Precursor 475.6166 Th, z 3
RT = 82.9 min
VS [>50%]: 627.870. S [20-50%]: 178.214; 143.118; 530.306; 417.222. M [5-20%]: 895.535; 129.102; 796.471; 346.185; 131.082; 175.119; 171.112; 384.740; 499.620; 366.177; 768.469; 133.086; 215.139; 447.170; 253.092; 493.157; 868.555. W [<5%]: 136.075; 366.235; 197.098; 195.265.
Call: GLGGLRELVLAGNR
Assignment confidence: 90%
Modifications: none | Chemical formula: C61H109N21O18 | Theoretical neutral mass: 1423.8259 Da | Mass error: +1.4 ppm | Cleavages seen: 6 of 13 | Measured neutral mass: 1423.828 Da | Stretches of unproven order: G1-L2, G3-L8, G12-N13
Assignments: y1 = 175.12 | y3 = 346.19 | y4 = 417.22 | y5 = 530.31 | y12 2+ = 627.87 | b2 = 171.11 | b8 = 796.47 | b9 = 895.54 | a2 = 143.12 | a8 = 768.47

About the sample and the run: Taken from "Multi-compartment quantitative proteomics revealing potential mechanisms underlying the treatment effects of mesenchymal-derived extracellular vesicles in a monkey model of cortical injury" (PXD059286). Sample organism: Macaca mulatta. High Select depletion of abundant plasma proteins, detergent-cocktail extraction, precipitation and on-pellet trypsin digestion (SEPOD); nano-LC on 65 cm CSH C18 column, 180 min gradient, Orbitrap Fusion Lumos DDA, 240k MS1, HCD MS2 in Orbitrap. Proteins were proteolysed with trypsin. The instrument was Orbitrap Fusion Lumos, and the fragmentation method was HCD.